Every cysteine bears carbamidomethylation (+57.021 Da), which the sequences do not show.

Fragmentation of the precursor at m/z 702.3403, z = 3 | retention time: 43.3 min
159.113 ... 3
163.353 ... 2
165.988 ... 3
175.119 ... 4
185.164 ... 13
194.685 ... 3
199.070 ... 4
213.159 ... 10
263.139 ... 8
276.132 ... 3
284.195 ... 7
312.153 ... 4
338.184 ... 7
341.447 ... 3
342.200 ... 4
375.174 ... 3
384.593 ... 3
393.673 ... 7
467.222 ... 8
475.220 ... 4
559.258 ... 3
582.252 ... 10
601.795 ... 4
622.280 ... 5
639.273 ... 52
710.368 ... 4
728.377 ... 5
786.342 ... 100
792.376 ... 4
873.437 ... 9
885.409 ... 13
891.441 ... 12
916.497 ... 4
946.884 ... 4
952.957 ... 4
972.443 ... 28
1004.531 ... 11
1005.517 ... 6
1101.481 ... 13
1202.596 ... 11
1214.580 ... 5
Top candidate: VIAVEESYLESVFGDEYR
Match probability: 99%
Elemental formula: C95H141N21O33
Error: -0.5 ppm
Intensity explained: 80%
Cleavages seen: 13 of 17
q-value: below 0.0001
Protein match: Isoprenylcysteine carboxyl methyltransferase (ICMT) family protein (FEAC_13470, A0A0D8FU98)
Position in protein: 133-150
Organism: Ferrimicrobium acidiphilum
Neutral mass: 2103.999 Da
Stretches of unproven order: V1-I2, V4-S7
Fragment matches: 175.119 is y1, 185.164 is a2, 213.159 is b2, 284.195 is b3, 338.184 is y2, 393.673 is y6(2+), 467.222 is y3, 582.252 is y4, 639.273 is y5, 710.368 is b7-H2O, 728.377 is b7, 786.342 is y6, 873.437 is b8-H2O, 885.409 is y7, 891.441 is b8, 972.443 is y8, 1004.531 is b9, 1101.481 is y9, 1202.596 is b11-H2O, 1214.580 is y10

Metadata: This one is from Ferrimicrobium acidiphilum DSM 19497. Conditions of this sample: strain: DSM 19497; material: cells. For digestion, trypsin was used. Fragment spectra were generated by HCD and measured on Orbitrap Fusion.